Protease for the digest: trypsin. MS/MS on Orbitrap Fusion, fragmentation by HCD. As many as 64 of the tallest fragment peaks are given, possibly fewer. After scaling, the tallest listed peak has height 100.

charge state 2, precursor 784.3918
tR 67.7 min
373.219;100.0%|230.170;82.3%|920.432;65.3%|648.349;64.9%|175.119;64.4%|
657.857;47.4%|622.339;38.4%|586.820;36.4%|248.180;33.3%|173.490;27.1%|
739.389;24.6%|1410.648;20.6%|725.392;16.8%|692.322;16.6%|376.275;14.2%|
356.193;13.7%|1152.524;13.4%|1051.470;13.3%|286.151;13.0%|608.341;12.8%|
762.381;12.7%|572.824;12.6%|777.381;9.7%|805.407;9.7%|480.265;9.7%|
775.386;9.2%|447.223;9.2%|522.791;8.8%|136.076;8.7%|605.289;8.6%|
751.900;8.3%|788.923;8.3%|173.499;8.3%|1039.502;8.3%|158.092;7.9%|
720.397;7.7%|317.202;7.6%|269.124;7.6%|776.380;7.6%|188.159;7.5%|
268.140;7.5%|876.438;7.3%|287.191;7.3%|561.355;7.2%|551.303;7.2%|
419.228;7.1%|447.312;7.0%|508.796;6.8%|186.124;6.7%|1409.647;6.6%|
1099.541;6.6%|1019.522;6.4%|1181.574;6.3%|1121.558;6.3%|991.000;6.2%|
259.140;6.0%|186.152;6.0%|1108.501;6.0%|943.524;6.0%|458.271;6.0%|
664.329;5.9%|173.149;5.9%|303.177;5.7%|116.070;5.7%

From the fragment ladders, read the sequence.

The precursor m/z of 784.3918 at charge 2+ translates to a neutral mass of 1566.769 Da.

The y ions, taken from the C-terminus, build up from water plus a proton (19.018):
y1 175.119: +156.101 = R
y2 303.177: +128.058 = Q
y ion 648.349: +345.172 = residues not identified by this step
y ion 1121.558: +473.209 = residues not identified by this step
Delta (MH+ - last y): 446.22 = a mass that would fit C(+57.02) + G, after taking off the terminal +229.16

b series, N-terminal residue first, counted from a proton (1.007):
b1 287.191: +286.184 = G with the terminal +229.16
b2 447.223: +160.032 = C(+57.02)
b4 605.289: +158.066 = a mass that would fit A + S, or G + T
b5 692.322: +87.033 = S
b6 805.407: +113.085 = L/I
b7 920.432: +115.025 = a mass that would fit D
b8 1051.470: +131.038 = M
b9 1152.524: +101.054 = T
Delta (MH+ - H2O - last b): 397.24 = residues not identified by this step

From b 1152.524, y 303.177 and the neutral mass: 113.08 = L/I

So far the sequence reads [TMT6plex]-GC[Carbamidomethyl](158.066 Da)SL(115.025 Da)MTLQR, with masses in place of the unread parts. Any L could be I.

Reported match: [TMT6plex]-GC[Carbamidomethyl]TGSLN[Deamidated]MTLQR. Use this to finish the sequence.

158.066: TG, 158.069 by calculation
115.025: N[Deamidated], 115.027 by calculation
Whole peptide: calculated 1566.770 Da, measured 1566.769.

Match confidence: confident, 99%
Fragment ions: y1-NH3 = 158.092, y1 = 175.119, whole tag = 230.170, y2-NH3 = 286.151, b1 = 287.191, y2 = 303.177, a2 = 419.228, b2 = 447.223, b4 = 605.289, y5 = 648.349, a5 = 664.329, b5 = 692.322, precursor-H2O++ = 775.386, b6 = 805.407, b7 = 920.432, b8 = 1051.470, y10 = 1121.558, b9 = 1152.524